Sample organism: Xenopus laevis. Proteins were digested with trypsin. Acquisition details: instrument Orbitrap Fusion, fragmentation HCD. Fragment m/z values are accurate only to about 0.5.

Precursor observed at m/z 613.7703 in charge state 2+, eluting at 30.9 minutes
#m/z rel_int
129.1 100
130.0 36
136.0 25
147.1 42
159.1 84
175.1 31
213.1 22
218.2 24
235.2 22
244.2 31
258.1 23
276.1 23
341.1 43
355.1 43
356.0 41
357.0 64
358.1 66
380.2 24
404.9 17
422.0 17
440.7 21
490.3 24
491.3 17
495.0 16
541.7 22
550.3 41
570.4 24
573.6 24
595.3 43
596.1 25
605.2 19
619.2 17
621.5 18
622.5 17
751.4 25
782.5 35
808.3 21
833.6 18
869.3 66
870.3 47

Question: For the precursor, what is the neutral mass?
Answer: 1225.526 Da; that is (m/z − 1.00728) times 2.

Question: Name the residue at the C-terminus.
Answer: K, that is, lysine.

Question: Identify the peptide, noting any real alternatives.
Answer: NGWSYEVDEK [near certain]

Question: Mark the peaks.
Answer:
129.1: y1-H2O
136.0: Imm-Y
147.1: y1
159.1: Imm-W
258.1: y2-H2O
276.1: y2
341.1: b3-NH3
358.1: b3
490.3: y4
619.2: y5
782.5: y6
869.3: y7
870.3: y7 isotope

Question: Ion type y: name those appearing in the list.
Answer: y1, y2, y4, y5, y6 and y7.